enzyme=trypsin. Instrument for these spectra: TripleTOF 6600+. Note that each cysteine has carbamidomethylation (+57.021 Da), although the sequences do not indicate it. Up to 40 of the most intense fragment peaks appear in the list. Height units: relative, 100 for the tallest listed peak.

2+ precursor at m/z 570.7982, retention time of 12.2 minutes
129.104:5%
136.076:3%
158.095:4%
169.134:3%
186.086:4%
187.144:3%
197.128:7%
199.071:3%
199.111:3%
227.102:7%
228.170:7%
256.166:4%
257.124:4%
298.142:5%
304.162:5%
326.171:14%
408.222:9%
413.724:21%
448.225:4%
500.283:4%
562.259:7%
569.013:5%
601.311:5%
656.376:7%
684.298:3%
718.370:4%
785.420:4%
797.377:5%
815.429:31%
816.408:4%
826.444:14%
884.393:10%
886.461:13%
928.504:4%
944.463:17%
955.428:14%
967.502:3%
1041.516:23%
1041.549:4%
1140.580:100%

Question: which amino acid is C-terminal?
It is arginine (R).

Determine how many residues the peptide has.
It has 10 residues.

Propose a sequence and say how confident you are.
VPEPLTAEER
Conf.: 0.99

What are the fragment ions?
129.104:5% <?>
136.076:3% <?>
158.095:4% <y1-NH3+>
169.134:3% <a2+>
186.086:4% <?>
187.144:3% <?>
197.128:7% <b2+>
199.071:3% <?>
199.111:3% <?>
227.102:7% <?>
228.170:7% <?>
256.166:4% <?>
257.124:4% <?>
298.142:5% <?>
304.162:5% <y2+>
326.171:14% <b3+>
408.222:9% <y7++>
413.724:21% <?>
448.225:4% <?>
500.283:4% <?>
562.259:7% <?>
569.013:5% <?>
601.311:5% <?>
656.376:7% <?>
684.298:3% <?>
718.370:4% <y6+>
785.420:4% <?>
797.377:5% <?>
815.429:31% <y7+>
816.408:4% <?>
826.444:14% <?>
884.393:10% <?>
886.461:13% <?>
928.504:4% <?>
944.463:17% <y8+>
955.428:14% <?>
967.502:3% <?>
1041.516:23% <y9+>
1041.549:4% <?>
1140.580:100% <precursor+>

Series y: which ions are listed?
y2, y6, y7, y8 and y9.

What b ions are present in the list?
b2 and b3.